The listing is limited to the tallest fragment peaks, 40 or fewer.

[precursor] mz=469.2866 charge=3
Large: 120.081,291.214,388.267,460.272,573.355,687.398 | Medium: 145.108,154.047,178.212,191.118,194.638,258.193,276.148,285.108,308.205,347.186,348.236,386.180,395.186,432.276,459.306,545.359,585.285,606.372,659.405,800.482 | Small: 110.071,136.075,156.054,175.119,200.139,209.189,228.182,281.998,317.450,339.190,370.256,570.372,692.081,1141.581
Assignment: [iTRAQ4plex]-MALLNIFAPK[iTRAQ4plex], probability 0.99
Modifications: an iTRAQ 4-plex tag on the N-terminus and an iTRAQ 4-plex tag on K10
Calculated monoisotopic mass: 1404.8407 Da
Backbone bonds with an ion: 9 of 9
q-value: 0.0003
Source protein: HECT domain E3 ubiquitin protein ligase 4 (Hectd4, E9Q2E4)
Protein's organism: Mus musculus
Order not shown by the fragments: none
Annotation: immonium F (120.081), tag ion (145.108), y2++ (194.638), b1 (276.148), y1 (291.214), b2 (347.186), y2-H2O (370.256), y2 (388.267), a3 (432.276), y3 (459.306), b3 (460.272), a4 (545.359), b4 (573.355), y4 (606.372), a5 (659.405), b5 (687.398), b6 (800.482)

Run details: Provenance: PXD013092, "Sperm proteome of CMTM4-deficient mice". Sample species: Mus musculus. Conditions of this sample: material: sperm; itraq mix: Cmtm4 knockout and wild type. Cleavage enzyme: trypsin. For these measurements the instrument was Q Exactive.